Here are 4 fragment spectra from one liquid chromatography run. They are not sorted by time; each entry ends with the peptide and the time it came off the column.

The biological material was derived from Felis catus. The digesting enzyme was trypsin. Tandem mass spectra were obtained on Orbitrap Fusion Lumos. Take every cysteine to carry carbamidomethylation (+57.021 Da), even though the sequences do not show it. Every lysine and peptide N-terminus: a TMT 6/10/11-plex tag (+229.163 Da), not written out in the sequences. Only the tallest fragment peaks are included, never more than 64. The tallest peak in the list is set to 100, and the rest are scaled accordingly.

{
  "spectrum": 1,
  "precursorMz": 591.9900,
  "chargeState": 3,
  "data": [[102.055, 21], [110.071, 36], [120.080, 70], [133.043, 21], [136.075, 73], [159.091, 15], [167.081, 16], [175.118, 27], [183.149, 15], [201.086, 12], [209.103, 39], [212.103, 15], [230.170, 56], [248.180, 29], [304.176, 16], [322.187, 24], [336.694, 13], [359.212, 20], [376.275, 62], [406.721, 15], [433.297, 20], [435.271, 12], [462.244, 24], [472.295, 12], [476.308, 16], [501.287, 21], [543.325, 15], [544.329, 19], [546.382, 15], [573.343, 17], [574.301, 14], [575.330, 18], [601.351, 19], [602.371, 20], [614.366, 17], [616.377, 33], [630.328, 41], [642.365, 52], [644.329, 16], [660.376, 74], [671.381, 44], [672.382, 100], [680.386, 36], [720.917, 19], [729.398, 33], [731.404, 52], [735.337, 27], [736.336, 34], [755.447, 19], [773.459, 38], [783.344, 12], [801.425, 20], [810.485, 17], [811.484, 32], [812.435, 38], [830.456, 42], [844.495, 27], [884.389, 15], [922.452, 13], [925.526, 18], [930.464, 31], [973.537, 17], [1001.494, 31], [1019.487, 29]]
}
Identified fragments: 175.12 -> y1 +R, 462.24 -> y3 +WT, 575.33 -> y4 +L, 672.38 -> y5 +P, 336.69 -> y5^2, 801.43 -> y6 +E, 930.46 -> y7 +E, 1001.49 -> y8 +A, 359.21 -> b1 +E, 472.30 -> b2 +L, 573.34 -> b3 +T, 660.38 -> b4 +S, 773.46 -> b5 +I, 844.50 -> b6 +A, 973.54 -> b7 +E, 642.37 -> b4-H2O, 755.45 -> b5-H2O, 102.06 -> immonium E, 159.09 -> immonium W, 230.17 -> tag ion
ID: ELTSIAEEPLWTR [99%]
Recorded at 132.6 min

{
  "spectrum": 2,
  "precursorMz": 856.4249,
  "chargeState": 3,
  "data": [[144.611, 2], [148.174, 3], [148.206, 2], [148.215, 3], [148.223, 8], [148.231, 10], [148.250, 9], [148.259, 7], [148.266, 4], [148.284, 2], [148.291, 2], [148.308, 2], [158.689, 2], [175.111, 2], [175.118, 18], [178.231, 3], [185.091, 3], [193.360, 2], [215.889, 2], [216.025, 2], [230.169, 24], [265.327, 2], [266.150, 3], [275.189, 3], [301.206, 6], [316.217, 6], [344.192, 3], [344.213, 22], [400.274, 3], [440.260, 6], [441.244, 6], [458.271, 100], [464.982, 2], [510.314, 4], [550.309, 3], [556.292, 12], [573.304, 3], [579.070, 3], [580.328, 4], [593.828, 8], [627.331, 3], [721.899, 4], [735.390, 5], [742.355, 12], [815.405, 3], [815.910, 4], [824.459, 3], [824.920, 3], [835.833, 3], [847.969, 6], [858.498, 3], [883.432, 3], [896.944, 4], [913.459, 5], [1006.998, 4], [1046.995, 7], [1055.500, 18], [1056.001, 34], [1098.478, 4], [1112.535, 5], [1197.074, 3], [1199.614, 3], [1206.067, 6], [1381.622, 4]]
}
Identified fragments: 175.12 -> y1 +R, 458.27 -> y4 +PSV, 573.30 -> y5 +D, 1098.48 -> y9, 1381.62 -> y11 +PW, 913.46 -> y13^2 +KS, 1112.54 -> y17^2, 344.21 -> b1 +N, 556.29 -> b3 +PD, 627.33 -> b4 +A, 742.36 -> b5 +D, 550.31 -> b6^2 +K, 593.83 -> b7^2 +S, 735.39 -> b9^2 +PW, 815.41 -> b10^2 +C, 896.94 -> b11^2 +Y, 1055.50 -> b14^2 +TTD, 1197.07 -> b17^2 +PSV, 344.19 -> y3-NH3, 440.26 -> y4-H2O, 441.24 -> y4-NH3, 1047.00 -> b14-NH3^2, 316.22 -> a1, 185.09 -> int. SP, 230.17 -> tag ion, 815.91 -> b10^2+i, 1056.00 -> b14^2+i
ID: NPDADKSPWCYTTDPSVR [99%]
Recorded at 78.8 min

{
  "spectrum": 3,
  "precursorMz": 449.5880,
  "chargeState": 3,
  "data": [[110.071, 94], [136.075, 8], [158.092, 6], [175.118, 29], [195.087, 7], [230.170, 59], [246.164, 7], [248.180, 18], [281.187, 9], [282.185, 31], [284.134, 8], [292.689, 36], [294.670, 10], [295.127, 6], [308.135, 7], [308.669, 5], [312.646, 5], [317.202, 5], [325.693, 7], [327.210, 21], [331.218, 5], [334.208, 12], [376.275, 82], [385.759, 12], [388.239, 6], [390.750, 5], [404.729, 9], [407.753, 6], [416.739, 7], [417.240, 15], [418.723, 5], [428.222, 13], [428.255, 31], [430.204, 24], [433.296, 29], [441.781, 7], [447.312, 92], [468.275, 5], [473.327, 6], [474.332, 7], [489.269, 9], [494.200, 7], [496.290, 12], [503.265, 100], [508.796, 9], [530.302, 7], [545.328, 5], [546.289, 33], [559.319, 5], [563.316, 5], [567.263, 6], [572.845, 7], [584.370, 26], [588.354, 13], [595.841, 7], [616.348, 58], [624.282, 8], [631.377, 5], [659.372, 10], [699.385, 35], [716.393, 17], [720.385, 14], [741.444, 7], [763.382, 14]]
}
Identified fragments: 376.28 -> y1 +K, 447.31 -> y2 +A, 584.37 -> y3 +H, 292.69 -> y3^2, 317.20 -> b1 +S, 388.24 -> b2 +A, 503.27 -> b3 +D, 616.35 -> b4 +I, 763.38 -> b5 +M(ox), 699.39 -> b5-CH4SO, 588.35 -> a4, 428.26 -> parent-CH4SO^3, 110.07 -> immonium H, 230.17 -> tag ion
ID: SADIM(ox)HAK [99%]
Recorded at 22.0 min

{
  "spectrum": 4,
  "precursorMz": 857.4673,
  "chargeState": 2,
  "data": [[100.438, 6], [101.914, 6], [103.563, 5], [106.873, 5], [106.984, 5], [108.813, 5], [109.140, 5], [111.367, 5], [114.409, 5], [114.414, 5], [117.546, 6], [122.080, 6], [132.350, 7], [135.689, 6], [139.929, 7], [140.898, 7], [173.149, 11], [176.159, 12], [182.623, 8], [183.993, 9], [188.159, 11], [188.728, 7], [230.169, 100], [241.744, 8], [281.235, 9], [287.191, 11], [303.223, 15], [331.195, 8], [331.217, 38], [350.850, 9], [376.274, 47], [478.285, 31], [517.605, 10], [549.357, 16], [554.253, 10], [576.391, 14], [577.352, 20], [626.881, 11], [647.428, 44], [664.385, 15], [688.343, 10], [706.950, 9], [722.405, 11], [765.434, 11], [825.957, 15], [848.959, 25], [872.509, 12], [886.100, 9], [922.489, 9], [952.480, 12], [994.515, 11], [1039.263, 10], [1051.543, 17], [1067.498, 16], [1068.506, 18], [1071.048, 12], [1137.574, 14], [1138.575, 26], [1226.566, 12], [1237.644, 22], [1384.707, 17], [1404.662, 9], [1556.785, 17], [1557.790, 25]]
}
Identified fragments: 376.27 -> y1 +K, 576.39 -> y3 +SI, 647.43 -> y4 +A, 922.49 -> y6 +CD, 1137.57 -> y9 +SGA, 331.22 -> b1 +T, 478.29 -> b2 +F, 577.35 -> b3 +V, 664.39 -> b4 +S, 952.48 -> b7 +GAC, 1067.50 -> b8 +D, 303.22 -> a1, 549.36 -> a3, 230.17 -> tag ion, 1068.51 -> b8+i
ID: TFVSGACDASIK [99%]
Recorded at 75.3 min